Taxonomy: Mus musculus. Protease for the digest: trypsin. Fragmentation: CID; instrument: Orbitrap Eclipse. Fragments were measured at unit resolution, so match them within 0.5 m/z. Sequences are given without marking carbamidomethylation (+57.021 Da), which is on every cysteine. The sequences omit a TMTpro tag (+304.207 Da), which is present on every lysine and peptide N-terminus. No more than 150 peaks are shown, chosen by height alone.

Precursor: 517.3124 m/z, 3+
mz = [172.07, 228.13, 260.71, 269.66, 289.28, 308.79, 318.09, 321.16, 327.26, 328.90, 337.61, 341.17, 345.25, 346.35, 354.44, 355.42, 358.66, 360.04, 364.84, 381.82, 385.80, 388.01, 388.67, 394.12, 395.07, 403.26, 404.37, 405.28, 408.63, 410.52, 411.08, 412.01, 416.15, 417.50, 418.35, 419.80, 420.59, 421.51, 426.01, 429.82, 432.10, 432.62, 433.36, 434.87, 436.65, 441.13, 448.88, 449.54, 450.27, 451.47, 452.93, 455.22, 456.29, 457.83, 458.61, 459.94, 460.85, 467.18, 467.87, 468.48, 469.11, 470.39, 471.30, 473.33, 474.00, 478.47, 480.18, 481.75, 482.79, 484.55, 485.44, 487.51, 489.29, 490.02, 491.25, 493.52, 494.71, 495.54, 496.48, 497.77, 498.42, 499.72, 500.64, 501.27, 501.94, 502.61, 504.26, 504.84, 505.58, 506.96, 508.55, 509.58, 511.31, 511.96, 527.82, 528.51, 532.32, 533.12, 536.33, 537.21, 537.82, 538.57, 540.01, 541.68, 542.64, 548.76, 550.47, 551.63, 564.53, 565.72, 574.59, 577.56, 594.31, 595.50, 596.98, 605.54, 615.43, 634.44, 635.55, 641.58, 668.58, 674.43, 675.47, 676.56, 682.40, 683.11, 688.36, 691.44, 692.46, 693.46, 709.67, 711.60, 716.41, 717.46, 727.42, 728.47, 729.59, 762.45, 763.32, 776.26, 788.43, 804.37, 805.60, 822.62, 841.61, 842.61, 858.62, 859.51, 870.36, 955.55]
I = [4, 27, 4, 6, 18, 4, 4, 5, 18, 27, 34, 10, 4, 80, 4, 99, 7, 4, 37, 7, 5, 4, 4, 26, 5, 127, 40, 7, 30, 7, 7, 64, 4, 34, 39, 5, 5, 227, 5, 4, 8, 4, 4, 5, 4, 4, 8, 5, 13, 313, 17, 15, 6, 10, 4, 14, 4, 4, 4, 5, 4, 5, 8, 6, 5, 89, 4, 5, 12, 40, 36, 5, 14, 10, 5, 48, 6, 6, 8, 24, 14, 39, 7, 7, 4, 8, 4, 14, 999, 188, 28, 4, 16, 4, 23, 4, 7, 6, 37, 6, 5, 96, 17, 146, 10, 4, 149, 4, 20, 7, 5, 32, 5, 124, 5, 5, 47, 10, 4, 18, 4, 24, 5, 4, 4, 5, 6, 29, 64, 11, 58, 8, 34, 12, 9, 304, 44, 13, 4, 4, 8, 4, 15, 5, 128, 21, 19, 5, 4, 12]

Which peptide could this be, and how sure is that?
{"YFILNGSK": 0.99}

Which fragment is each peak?
451.47 → y1 +K
538.57 → y2 +S
595.50 → y3 +G
709.67 → y4 +N
355.42 → y4++
412.01 → y5++ +L
615.43 → b2 +YF
728.47 → b3 +I
841.61 → b4 +L
421.51 → b4++
478.47 → b5++ +N
506.96 → b6++ +G
550.47 → b7++ +S
577.56 → y3-H2O
692.46 → y4-NH3
346.35 → y4-H2O++
541.68 → b7-H2O++ or y7++
693.46 → y4-NH3 13C
729.59 → b3 13C
842.61 → b4 13C

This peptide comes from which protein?
Complex I assembly factor ACAD9, mitochondrial (Acad9, Q8JZN5), residues 208 to 215.

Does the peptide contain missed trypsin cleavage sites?
Missed cleavages: none.

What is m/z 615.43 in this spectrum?
m/z 615.43 represents b2, namely the first 2 residues (YF), charge 1+.

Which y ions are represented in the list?
y1, y2, y3, y4 and y5.